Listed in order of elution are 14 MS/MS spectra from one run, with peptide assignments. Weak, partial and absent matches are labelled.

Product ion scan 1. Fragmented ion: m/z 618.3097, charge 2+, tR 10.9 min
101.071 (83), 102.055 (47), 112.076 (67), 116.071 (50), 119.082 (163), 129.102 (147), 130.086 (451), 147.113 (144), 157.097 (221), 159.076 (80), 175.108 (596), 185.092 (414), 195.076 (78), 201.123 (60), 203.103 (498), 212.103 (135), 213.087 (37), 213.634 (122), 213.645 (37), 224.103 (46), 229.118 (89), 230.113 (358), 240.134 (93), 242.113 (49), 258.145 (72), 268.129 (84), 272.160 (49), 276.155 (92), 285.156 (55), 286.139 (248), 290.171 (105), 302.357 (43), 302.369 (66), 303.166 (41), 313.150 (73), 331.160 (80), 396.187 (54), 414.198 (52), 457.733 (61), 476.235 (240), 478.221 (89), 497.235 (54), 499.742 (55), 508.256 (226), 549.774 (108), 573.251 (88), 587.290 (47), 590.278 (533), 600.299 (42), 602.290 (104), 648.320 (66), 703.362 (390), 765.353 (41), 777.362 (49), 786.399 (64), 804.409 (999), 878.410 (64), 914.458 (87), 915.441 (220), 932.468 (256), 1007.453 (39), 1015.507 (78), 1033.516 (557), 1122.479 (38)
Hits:
1) TTTQTINGEE[+14.0157]K - 0.45
2) TTTQTINGE[+14.0157]EK - 0.45
Localization is not certain.
Assignments, assuming the first:
147.11  y_1
290.17  y_2
476.24  y_4
590.28  y_5
703.36  y_6
804.41  y_7
932.47  y_8
1033.52  y_9
203.10  b_2
129.10  y_1-H2O
130.09  y_1-NH3
272.16  y_2-H2O
573.25  y_5-NH3
786.40  y_7-H2O
914.46  y_8-H2O
915.44  y_8-NH3
457.73  y_8-H2O^2
1015.51  y_9-H2O
508.26  y_9-H2O^2
185.09  b_2-H2O
286.14  b_3-H2O
414.20  b_4-H2O
175.11  a_2
276.16  a_3
212.10  TQ-H2O internal
230.11  TQ internal
285.16  ING internal
313.15  TTQ-H2O internal
331.16  TTQ internal
101.07  Imm-Q
102.06  Imm-E

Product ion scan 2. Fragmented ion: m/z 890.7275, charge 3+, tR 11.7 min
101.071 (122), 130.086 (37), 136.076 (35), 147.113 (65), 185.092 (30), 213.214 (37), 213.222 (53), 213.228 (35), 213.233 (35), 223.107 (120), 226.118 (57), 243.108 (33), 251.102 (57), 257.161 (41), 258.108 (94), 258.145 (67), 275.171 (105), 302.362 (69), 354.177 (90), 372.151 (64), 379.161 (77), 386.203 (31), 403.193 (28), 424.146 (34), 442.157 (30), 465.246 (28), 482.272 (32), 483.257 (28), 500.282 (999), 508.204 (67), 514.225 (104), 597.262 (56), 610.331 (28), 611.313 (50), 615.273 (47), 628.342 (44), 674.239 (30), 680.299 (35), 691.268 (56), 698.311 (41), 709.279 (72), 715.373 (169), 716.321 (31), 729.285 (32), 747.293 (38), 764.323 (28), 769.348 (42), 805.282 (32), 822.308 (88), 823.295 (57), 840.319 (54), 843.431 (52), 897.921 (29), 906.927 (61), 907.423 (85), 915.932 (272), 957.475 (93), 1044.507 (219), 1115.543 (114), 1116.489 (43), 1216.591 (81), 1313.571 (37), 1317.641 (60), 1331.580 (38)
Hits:
1) SYQENSMPSSGGQTTASNQSQPQQK - 0.99
Assignments:
147.11  y_1
275.17  y_2
500.28  y_4
628.34  y_5
715.37  y_6
843.43  y_7
957.48  y_8
1044.51  y_9
1115.54  y_10
1216.59  y_11
1317.64  y_12
915.93  y_18^2
251.10  b_2
379.16  b_3
508.20  b_4
709.28  b_6
840.32  b_7
130.09  y_1-NH3
257.16  y_2-H2O
258.15  y_2-NH3
386.20  y_3-NH3
482.27  y_4-H2O
483.26  y_4-NH3
611.31  y_5-NH3
906.93  y_18-H2O^2
907.42  y_18-NH3^2
691.27  b_6-H2O
822.31  b_7-H2O
823.30  b_7-NH3
223.11  a_2
185.09  PS internal
226.12  QP internal
243.11  NQ internal
258.11  QE internal
354.18  QPQ internal
372.15  QEN internal
514.23  PSSGGQ internal
101.07  Imm-Q
136.08  Imm-Y

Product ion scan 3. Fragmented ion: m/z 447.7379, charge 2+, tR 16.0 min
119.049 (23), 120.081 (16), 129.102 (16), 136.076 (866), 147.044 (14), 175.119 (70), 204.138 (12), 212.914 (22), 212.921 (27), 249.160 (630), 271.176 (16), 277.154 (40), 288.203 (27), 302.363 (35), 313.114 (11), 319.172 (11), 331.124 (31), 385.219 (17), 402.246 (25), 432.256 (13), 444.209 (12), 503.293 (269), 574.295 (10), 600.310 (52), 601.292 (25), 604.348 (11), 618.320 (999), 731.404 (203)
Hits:
1) YIDTNIR - 0.99
Assignments:
175.12  y_1
288.20  y_2
402.25  y_3
503.29  y_4
618.32  y_5
731.40  y_6
277.15  b_2
271.18  y_2-NH3
385.22  y_3-NH3
600.31  y_5-H2O
601.29  y_5-NH3
249.16  a_2
313.11  DTN-H2O internal
331.12  DTN internal
444.21  IDTN internal
136.08  Imm-Y

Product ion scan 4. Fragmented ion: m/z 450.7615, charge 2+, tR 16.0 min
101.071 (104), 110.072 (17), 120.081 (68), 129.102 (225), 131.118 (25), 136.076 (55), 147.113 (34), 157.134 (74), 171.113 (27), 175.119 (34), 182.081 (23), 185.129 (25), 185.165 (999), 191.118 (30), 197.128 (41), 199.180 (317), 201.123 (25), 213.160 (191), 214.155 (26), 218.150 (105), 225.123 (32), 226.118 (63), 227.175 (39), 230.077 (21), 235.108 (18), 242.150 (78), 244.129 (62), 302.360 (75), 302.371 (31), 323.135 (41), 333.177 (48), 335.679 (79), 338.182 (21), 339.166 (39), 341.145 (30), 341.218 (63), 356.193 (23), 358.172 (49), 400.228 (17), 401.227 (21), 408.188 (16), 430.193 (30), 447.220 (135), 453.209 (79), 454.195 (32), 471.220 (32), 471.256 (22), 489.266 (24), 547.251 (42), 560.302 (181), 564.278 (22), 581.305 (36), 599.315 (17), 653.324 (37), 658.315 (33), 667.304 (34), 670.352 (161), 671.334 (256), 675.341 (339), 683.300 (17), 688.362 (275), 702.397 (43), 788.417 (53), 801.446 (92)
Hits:
1) VIQLNDKA - 0.99
Assignments:
218.15  y_2
333.18  y_3
447.22  y_4
560.30  y_5
688.36  y_6
801.45  y_7
401.23  y_7^2
213.16  b_2
341.22  b_3
201.12  y_2-NH3
430.19  y_4-NH3
670.35  y_6-H2O
671.33  y_6-NH3
335.68  y_6-H2O^2
185.17  a_2
214.16  IQ-CO internal
230.08  ND internal
242.15  IQ internal
244.13  DK internal
356.19  QLN internal
358.17  NDK internal
471.22  QLND internal
471.26  LNDK internal
101.07  Imm-Q

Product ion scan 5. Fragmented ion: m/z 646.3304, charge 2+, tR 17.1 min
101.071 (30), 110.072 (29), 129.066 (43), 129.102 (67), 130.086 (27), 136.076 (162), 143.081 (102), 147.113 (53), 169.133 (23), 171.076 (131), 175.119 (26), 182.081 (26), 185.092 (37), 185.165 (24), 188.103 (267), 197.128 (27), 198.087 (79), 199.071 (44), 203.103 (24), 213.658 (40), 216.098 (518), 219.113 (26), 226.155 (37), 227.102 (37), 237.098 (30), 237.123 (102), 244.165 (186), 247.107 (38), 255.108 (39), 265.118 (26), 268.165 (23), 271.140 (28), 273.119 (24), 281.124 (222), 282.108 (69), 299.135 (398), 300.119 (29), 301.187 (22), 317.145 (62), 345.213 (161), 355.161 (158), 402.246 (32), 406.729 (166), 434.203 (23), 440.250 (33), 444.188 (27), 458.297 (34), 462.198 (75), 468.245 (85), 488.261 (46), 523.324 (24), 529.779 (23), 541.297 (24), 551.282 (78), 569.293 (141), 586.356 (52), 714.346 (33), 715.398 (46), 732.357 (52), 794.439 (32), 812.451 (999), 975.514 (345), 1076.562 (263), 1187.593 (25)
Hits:
1) NTTYPQ[+0.9840]QITPK - 0.95
Assignments:
147.11  y_1
244.17  y_2
345.21  y_3
458.30  y_4
586.36  y_5
715.40  y_6
812.45  y_7
406.73  y_7^2
975.51  y_8
488.26  y_8^2
1076.56  y_9
216.10  b_2
317.15  b_3
129.10  y_1-H2O
130.09  y_1-NH3
226.16  y_2-H2O
794.44  y_7-H2O
529.78  y_9-H2O^2
198.09  b_2-H2O
199.07  b_2-NH3
299.14  b_3-H2O
300.12  b_3-NH3
462.20  b_4-H2O
188.10  a_2
185.09  TT-H2O internal
203.10  TT internal
227.10  PQ[+0.9840] internal
237.12  TY-CO internal
247.11  TY-H2O internal
265.12  TY internal
355.16  PQ[+0.9840]Q internal
440.25  QITP internal
468.25  PQ[+0.9840]QI internal
569.29  PQ[+0.9840]QIT internal
101.07  Imm-Q
136.08  Imm-Y

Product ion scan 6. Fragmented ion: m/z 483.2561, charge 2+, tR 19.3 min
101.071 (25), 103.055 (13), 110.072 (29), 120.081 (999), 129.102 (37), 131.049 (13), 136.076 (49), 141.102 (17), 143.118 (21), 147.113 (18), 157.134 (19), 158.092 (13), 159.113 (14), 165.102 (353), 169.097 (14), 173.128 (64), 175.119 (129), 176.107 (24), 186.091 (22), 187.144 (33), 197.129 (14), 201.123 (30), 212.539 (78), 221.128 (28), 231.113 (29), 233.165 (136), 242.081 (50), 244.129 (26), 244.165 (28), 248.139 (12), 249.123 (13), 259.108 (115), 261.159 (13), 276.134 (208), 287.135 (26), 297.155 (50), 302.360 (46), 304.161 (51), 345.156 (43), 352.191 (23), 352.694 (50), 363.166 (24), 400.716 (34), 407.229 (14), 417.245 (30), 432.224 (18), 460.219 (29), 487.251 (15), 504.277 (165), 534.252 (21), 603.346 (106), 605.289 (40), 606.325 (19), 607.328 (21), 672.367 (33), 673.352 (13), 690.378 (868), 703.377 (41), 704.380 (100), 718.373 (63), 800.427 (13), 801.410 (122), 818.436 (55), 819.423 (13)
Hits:
1) FQSVSLER - 0.99
Assignments:
175.12  y_1
304.16  y_2
417.25  y_3
504.28  y_4
603.35  y_5
690.38  y_6
818.44  y_7
276.13  b_2
363.17  b_3
158.09  y_1-NH3
287.14  y_2-NH3
487.25  y_4-NH3
244.13  y_4-NH3^2
672.37  y_6-H2O
673.35  y_6-NH3
800.43  y_7-H2O
801.41  y_7-NH3
400.72  y_7-H2O^2
259.11  b_2-NH3
345.16  b_3-H2O
248.14  a_2
173.13  SL-CO internal
201.12  SL internal
101.07  Imm-Q
120.08  Imm-F

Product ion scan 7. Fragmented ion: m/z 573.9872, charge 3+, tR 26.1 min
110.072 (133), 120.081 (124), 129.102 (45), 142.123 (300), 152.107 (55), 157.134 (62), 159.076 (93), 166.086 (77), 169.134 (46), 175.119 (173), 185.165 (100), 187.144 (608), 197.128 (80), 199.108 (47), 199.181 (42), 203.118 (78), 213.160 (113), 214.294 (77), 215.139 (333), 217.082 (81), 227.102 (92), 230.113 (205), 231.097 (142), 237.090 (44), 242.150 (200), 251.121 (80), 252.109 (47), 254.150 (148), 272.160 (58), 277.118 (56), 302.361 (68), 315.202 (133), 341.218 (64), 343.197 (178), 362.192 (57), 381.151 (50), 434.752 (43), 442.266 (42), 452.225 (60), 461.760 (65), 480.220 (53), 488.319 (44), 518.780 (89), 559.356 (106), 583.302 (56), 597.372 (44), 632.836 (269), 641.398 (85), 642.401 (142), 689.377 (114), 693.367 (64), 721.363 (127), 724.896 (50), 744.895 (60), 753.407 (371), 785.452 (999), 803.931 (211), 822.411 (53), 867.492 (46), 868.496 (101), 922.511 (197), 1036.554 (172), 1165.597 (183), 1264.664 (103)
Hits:
1) ITGAIVENHPEASLLR - 0.99
Assignments:
175.12  y_1
488.32  y_4
559.36  y_5
785.45  y_7
922.51  y_8
461.76  y_8^2
1036.55  y_9
518.78  y_9^2
1165.60  y_10
583.30  y_10^2
1264.66  y_11
632.84  y_11^2
689.38  y_12^2
724.90  y_13^2
753.41  y_14^2
803.93  y_15^2
215.14  b_2
272.16  b_3
343.20  b_4
744.90  y_14-NH3^2
197.13  b_2-H2O
254.15  b_3-H2O
187.14  a_2
315.20  a_4
159.08  TG internal
185.17  IV-CO internal
199.11  PE-CO internal
213.16  IV internal
227.10  PE internal
230.11  TGA internal
242.15  GAI internal
252.11  NH internal
341.22  GAIV internal
381.15  ENH internal
480.22  VENH internal
110.07  Imm-H

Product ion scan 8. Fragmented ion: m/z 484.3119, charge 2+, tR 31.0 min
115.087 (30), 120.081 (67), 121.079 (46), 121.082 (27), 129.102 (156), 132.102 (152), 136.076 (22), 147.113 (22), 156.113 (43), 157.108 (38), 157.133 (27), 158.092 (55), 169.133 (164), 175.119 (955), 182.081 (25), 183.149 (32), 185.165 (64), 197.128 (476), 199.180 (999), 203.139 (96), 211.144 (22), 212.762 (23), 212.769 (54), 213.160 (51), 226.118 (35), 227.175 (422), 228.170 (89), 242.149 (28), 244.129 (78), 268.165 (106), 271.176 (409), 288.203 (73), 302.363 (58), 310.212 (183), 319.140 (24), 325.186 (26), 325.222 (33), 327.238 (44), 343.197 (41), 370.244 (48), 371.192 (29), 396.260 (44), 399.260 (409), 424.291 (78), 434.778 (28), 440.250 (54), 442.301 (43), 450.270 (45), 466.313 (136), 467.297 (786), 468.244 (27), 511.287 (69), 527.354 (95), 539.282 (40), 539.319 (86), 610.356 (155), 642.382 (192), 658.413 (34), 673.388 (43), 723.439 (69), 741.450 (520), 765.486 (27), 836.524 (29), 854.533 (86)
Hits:
1) LLVDKPVAL - 0.99
Assignments:
132.10  y_1
203.14  y_2
399.26  y_4
527.35  y_5
642.38  y_6
741.45  y_7
854.53  y_8
227.18  b_2
765.49  b_7
836.52  b_8
723.44  y_7-H2O
199.18  a_2
268.17  PVA internal
325.22  KPV internal
343.20  VDK internal
396.26  KPVA internal
440.25  VDKP internal

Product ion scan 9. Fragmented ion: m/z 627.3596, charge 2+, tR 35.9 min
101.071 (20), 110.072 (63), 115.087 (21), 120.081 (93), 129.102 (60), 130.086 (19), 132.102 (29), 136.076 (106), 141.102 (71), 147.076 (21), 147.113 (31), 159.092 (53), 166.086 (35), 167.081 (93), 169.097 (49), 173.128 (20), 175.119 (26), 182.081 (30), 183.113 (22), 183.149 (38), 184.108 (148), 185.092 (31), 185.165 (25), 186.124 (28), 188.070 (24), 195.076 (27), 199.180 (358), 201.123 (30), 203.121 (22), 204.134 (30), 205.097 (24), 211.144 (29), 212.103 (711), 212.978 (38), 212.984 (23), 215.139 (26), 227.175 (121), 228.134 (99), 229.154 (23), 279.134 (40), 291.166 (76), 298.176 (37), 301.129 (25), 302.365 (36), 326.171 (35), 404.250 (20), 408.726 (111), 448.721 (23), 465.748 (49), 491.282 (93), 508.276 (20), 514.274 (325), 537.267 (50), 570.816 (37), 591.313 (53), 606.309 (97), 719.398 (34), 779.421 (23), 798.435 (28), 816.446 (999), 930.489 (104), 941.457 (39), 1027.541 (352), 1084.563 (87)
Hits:
1) ILPNPLDSISGK - 0.99
Assignments:
147.11  y_1
204.13  y_2
291.17  y_3
404.25  y_4
491.28  y_5
606.31  y_6
719.40  y_7
816.45  y_8
408.73  y_8^2
930.49  y_9
465.75  y_9^2
1027.54  y_10
514.27  y_10^2
570.82  y_11^2
227.18  b_2
129.10  y_1-H2O
130.09  y_1-NH3
186.12  y_2-H2O
798.44  y_8-H2O
199.18  a_2
173.13  SI-CO internal
183.11  SI-H2O internal
183.15  LP-CO internal
184.11  PN-CO internal
201.12  SI internal
211.14  LP internal
212.10  PN internal
326.17  PLD internal
537.27  PNPLD internal

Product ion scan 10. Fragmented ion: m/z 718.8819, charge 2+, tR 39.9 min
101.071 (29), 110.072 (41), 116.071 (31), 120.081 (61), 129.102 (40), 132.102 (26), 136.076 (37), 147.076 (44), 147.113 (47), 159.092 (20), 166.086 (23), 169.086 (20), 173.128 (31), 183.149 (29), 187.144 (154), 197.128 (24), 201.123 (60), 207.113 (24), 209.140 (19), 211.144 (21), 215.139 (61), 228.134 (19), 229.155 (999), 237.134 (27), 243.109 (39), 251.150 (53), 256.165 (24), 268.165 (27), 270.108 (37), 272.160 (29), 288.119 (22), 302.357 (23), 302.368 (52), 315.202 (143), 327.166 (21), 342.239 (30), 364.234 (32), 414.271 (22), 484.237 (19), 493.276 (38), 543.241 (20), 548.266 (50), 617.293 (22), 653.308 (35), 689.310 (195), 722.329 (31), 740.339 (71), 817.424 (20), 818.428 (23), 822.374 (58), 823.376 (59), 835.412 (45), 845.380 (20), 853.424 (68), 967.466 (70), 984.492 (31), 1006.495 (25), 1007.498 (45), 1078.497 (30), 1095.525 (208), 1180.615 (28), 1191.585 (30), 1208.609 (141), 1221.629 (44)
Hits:
1) IHLEC[+57.0215]SLNQLPL - 0.99
Assignments:
132.10  y_1
229.16  y_2
342.24  y_3
251.15  b_2
364.23  b_3
493.28  b_4
653.31  b_5
740.34  b_6
853.42  b_7
967.47  b_8
484.24  b_8^2
1095.53  b_9
548.27  b_9^2
1208.61  b_10
211.14  y_2-H2O
722.33  b_6-H2O
835.41  b_7-H2O
1078.50  b_9-NH3
1191.59  b_10-NH3
1180.62  a_10
173.13  SL-CO internal
201.12  SL internal
228.13  LN internal
243.11  NQ internal
101.07  Imm-Q
110.07  Imm-H

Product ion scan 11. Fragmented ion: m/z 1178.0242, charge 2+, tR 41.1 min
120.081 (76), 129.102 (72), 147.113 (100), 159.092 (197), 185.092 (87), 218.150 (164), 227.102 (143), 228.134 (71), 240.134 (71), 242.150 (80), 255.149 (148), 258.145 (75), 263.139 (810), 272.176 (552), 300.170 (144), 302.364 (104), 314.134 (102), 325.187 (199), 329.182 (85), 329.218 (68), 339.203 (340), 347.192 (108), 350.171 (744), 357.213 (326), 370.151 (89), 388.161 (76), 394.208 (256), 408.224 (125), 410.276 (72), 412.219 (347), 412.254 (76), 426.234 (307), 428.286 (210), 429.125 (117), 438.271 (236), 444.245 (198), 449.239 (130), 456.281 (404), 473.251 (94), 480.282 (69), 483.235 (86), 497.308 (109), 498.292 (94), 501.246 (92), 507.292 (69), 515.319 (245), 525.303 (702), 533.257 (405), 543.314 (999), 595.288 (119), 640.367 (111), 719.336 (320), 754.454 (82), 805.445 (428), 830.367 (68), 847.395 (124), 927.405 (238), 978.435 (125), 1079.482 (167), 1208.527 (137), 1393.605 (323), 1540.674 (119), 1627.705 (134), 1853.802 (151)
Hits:
1) WIGGSPESFGQETMQWGEEAK isolated at M+1 - 0.99
Assignments:
147.11  y_1
218.15  y_2
347.19  y_3
533.26  y_5
719.34  y_6
847.40  y_7
978.44  y_8
1079.48  y_9
1208.53  y_10
1393.61  y_12
1540.67  y_13
1627.71  y_14
1853.80  y_16
927.41  y_16^2
300.17  b_2
501.25  b_5
129.10  y_1-H2O
329.18  y_3-H2O
830.37  y_7-NH3
483.24  b_5-H2O
272.18  a_2
473.25  a_5
228.13  IGG internal
314.13  SPE internal
120.08  Imm-F
159.09  Imm-W

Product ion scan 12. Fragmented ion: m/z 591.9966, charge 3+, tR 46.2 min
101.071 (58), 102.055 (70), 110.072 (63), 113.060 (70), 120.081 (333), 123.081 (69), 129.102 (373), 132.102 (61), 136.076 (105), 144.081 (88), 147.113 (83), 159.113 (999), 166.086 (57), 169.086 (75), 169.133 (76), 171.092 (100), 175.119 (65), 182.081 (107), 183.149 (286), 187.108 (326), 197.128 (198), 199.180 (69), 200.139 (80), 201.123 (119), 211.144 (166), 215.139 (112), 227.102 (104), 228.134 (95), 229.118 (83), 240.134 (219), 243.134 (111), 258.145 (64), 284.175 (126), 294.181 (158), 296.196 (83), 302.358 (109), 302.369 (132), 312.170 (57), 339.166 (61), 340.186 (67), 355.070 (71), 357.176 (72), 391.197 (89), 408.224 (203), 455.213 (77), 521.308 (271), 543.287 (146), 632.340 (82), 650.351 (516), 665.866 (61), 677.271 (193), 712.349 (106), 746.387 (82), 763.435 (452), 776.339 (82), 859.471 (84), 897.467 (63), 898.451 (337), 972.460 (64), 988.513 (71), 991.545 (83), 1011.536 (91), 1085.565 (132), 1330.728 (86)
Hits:
1) SVEKPIQ[+0.9840]DLLELNFK - 0.85
Assignments:
147.11  y_1
294.18  y_2
408.22  y_3
521.31  y_4
650.35  y_5
763.44  y_6
991.55  y_8
1330.73  y_11
665.87  y_11^2
187.11  b_2
898.45  b_8
1011.54  b_9
129.10  y_1-H2O
391.20  y_3-NH3
632.34  y_5-H2O
159.11  a_2
183.15  PI-CO internal
200.14  LN-CO internal
201.12  VE-CO internal
211.14  PI internal
215.14  IQ[+0.9840]-CO internal
228.13  LN internal
229.12  VE internal
240.13  EK-H2O internal
243.13  IQ[+0.9840] internal
258.15  EK internal
339.17  ELN-H2O internal
340.19  PIQ[+0.9840] internal
357.18  ELN internal
455.21  PIQ[+0.9840]D internal
102.06  Imm-E
120.08  Imm-F

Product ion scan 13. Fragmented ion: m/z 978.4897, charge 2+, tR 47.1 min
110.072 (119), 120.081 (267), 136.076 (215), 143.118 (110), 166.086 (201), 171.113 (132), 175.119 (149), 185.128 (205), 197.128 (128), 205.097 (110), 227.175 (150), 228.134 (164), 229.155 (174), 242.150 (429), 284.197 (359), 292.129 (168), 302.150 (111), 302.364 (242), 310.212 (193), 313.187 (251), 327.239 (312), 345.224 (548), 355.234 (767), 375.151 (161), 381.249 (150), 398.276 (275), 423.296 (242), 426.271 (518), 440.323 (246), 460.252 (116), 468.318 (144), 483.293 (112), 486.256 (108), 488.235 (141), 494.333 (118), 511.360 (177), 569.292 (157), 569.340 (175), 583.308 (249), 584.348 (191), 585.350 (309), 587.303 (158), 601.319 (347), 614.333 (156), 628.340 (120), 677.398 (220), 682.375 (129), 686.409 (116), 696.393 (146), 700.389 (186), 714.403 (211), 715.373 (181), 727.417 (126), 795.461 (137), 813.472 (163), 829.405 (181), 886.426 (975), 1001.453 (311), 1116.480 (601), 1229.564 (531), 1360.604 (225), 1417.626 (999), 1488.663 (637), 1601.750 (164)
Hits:
1) LGIALAGMIDDGPE[+14.0157]EDGLR - 0.45
2) LGIALAGMIDDGPEE[+14.0157]DGLR - 0.45
Localization is not certain.
Assignments, assuming the first:
175.12  y_1
345.22  y_3
460.25  y_4
829.41  y_7
886.43  y_8
1001.45  y_9
1116.48  y_10
1229.56  y_11
1360.60  y_12
1417.63  y_13
1488.66  y_14
1601.75  y_15
171.11  b_2
284.20  b_3
355.23  b_4
468.32  b_5
727.42  b_8
143.12  a_2
327.24  a_4
440.32  a_5
185.13  IA internal
242.15  GIA internal
313.19  ALAG internal

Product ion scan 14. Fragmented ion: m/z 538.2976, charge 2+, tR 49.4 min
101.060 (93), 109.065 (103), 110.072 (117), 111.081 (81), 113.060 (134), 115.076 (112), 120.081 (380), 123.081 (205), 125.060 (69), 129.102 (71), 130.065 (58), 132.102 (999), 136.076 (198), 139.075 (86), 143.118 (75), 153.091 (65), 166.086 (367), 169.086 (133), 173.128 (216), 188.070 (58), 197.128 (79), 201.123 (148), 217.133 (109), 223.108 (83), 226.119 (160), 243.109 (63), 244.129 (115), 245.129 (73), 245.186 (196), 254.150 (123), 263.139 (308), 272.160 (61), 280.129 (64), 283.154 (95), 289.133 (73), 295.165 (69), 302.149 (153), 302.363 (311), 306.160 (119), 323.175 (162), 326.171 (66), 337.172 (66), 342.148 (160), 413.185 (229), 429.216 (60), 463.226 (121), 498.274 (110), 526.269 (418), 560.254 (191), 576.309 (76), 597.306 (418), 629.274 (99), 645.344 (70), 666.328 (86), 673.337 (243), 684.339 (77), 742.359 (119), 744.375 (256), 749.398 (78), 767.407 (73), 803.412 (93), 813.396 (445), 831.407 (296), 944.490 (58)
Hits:
1) FPPM[+15.9949]AIASIL - 0.99
Assignments:
132.10  y_1
245.19  y_2
245.13  b_2
560.25  b_5
673.34  b_6
744.38  b_7
831.41  b_8
944.49  b_9
767.41  b_8-CH4SO
813.40  b_8-H2O
217.13  a_2
645.34  a_6
803.41  a_8
254.15  IAS-H2O internal
272.16  IAS internal
342.15  PPM[+15.9949] internal
413.19  PPM[+15.9949]A internal
429.22  PM[+15.9949]AI internal
526.27  PPM[+15.9949]AI internal
597.31  PPM[+15.9949]AIA internal
120.08  Imm-F

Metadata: The sample material stems from Legionella pneumophila. Protease used: trypsin. Mass spectrometer: Q Exactive. Fragmentation method: HCD.